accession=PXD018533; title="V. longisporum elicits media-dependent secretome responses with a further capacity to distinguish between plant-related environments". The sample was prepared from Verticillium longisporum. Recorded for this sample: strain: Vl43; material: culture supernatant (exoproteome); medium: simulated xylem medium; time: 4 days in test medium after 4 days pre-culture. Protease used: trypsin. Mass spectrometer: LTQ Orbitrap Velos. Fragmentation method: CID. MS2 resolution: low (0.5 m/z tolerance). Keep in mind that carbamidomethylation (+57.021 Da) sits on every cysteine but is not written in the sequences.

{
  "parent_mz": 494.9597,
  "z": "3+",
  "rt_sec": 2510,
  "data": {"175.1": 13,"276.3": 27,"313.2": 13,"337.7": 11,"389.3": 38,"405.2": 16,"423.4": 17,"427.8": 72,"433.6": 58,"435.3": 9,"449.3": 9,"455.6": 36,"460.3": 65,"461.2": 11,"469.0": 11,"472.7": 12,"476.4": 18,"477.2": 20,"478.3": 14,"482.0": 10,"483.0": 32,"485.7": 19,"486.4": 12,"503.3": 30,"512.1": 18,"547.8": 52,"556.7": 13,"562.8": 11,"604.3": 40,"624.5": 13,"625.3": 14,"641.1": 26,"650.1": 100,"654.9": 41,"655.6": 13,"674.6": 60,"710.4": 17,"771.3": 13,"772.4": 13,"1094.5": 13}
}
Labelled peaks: 175.1 y1+, 276.3 y2+, 337.7 y6++, 389.3 y3+, 405.2 b9++, 455.6 b10++, 460.3 y4+, 461.2 y4+ isotope, 503.3 b11-H2O++, 547.8 b12++, 604.3 b13++, 641.1 y13-H2O++, 650.1 y13++, 654.9 b14++, 674.6 y6+, 710.4 b8+, 1094.5 b12+
Sequence: LAPGGSQVVTLALTR (near certain)
Modified residues: none
Backbone bonds with an ion: 8 of 14
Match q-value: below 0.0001